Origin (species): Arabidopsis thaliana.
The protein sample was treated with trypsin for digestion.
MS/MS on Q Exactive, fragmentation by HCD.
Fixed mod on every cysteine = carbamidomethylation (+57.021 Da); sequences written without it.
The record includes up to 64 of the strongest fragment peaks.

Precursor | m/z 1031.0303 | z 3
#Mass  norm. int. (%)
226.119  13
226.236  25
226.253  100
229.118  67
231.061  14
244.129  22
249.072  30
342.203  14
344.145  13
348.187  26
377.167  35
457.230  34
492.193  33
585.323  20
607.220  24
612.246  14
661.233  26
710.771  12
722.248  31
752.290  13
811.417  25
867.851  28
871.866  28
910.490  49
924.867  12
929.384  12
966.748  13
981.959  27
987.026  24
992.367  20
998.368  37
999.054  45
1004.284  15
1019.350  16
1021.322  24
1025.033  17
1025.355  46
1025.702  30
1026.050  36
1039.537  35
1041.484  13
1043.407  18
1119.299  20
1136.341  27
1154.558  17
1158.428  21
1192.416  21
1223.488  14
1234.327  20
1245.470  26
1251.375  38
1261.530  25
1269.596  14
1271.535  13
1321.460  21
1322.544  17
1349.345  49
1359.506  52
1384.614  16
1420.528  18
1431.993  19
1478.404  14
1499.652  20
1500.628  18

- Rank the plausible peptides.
  IDLDKPEVEDDDDNEDDDS[Phospho]DDDDKDD [very strong]

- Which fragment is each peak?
  229.118 (b2), 231.061 (y2-H2O), 244.129 (internal DK), 249.072 (y2), 342.203 (b3), 344.145 (internal DLD), 377.167 (y3), 457.230 (b4), 492.193 (y4), 585.323 (b5), 607.220 (y5), 722.248 (y6), 811.417 (b7), 871.866 (b15^2), 910.490 (b8), 929.384 (b16^2), 998.368 (precursor-H3PO4^3), 1004.284 (y8), 1021.322 (y9-H3PO4), 1025.033 (precursor-H2O^3), 1025.355 (precursor-NH3^3), 1039.537 (b9), 1119.299 (y9), 1136.341 (y10-H3PO4), 1154.558 (b10), 1234.327 (y10), 1251.375 (y11-H3PO4), 1269.596 (b11), 1349.345 (y11), 1384.614 (b12), 1431.993 (y24^2), 1478.404 (y12), 1499.652 (b13)

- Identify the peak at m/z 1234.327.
  m/z 1234.327 is labelled y10, which refers to the last 10 residues (DDSDDDDKDD), charge 1+.

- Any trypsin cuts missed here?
  1 found, after K24.

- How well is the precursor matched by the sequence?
  We calculate m/z 1031.0283, so the error is +2.0 ppm.